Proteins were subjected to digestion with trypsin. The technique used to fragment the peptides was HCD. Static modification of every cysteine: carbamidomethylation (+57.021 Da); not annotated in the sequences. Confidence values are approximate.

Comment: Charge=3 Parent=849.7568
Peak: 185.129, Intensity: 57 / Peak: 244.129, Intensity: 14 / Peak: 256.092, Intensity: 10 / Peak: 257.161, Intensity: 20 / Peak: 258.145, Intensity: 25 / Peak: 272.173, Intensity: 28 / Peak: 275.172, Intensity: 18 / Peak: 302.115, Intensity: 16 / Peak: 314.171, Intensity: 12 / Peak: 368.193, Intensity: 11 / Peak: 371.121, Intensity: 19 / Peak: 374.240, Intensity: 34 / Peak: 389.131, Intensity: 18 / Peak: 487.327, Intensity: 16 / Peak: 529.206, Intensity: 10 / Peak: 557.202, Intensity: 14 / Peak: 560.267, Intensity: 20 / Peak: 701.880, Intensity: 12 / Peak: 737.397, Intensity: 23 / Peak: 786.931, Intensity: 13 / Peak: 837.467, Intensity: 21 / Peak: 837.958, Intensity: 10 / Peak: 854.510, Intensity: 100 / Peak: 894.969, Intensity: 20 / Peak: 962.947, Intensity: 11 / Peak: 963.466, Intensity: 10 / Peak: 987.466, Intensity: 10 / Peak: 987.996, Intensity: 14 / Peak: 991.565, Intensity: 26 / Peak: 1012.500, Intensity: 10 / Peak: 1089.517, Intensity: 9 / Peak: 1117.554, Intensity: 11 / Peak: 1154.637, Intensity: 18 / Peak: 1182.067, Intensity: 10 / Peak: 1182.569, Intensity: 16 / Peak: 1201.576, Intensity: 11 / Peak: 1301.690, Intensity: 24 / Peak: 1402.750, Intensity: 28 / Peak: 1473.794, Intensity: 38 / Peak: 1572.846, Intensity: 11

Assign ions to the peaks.
275.172 [y2 +QK], 374.240 [y3 +V], 487.327 [y4 +I], 854.510 [y8], 991.565 [y9 +H], 1154.637 [y10 +Y], 1301.690 [y11 +F], 1402.750 [y12 +T], 701.880 [y12^2+], 1473.794 [y13 +A], 737.397 [y13^2+], 1572.846 [y14 +V], 786.931 [y14^2+], 837.467 [y15^2+ +T], 894.969 [y16^2+ +D], 987.996 [y17^2+ +W], 1117.554 [y20^2+ +GSD], 1182.067 [y21^2+ +E], 185.129 [b2 +AI], 314.171 [b3 +E], 257.161 [y2-H2O], 258.145 [y2-NH3], 302.115 [internal DW], 368.193 [internal PNGV], 389.131 [internal EGSD], 1182.569 [y21^2+ 13C]

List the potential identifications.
{"AIEGSDWDTVATFYHPNGVIVQK": "confident, 99%"}